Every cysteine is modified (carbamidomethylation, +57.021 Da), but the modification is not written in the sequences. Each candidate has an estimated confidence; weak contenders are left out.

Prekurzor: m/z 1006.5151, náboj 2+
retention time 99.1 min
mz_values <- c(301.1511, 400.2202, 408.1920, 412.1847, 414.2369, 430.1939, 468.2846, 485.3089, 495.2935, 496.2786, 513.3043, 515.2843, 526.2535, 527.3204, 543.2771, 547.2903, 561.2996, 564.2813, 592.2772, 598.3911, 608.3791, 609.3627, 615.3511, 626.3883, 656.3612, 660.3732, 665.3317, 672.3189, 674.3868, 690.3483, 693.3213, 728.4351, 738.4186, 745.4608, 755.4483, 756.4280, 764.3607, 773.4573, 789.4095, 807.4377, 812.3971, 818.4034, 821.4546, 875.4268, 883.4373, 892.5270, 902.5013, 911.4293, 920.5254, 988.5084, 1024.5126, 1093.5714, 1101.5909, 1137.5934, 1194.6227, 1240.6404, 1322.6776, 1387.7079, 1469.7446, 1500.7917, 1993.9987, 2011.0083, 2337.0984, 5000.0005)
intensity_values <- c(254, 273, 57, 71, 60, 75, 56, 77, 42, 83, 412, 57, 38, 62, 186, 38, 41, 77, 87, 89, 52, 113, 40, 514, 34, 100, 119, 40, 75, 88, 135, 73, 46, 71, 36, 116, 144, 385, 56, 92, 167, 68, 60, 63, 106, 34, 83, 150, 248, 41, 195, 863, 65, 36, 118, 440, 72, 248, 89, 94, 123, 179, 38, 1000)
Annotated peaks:
592.2772 → y5
693.3213 → y6
764.3607 → y7
911.4293 → y8
1024.5126 → y9
1137.5934 → y10
1194.6227 → y11
1322.6776 → y12
1469.7446 → y13
430.1939 → b4
543.2771 → b5
690.3483 → b6
818.4034 → b7
875.4268 → b8
988.5084 → b9
1101.5909 → b10
412.1847 → b4-18
526.2535 → b5-17
515.2843 → a5
Suggested sequence: DLSNIFQGILFATGECVK - very strong, 99%
Modified residues: only the fixed ones
Molecular formula: C90H142N22O28S
Calculated monoisotopic mass: 2011.0085 Da
Precursor mass error: +3.6 ppm
Backbone bonds with an ion: 10 of 17
Residues whose order the peaks leave open: D1-N4, G14-K18
Likely also present: SNVVLLFFPLAFTGVCTK [z=2] - b3 301.1511, b4 400.2202, y3 408.1920, b5 513.3043, y5 564.2813, b6 626.3883, y6 665.3317, b7 773.4573, y7 812.3971, y8 883.4373, b8 920.5254, y10 1093.5714, y11 1240.6404, y12 1387.7079, y13 1500.7917

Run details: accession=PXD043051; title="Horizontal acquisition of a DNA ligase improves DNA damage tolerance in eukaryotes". Species: Adineta vaga. Experimental condition: material: whole animal soluble protein extract. Protease: trypsin. Data were collected on timsTOF Pro.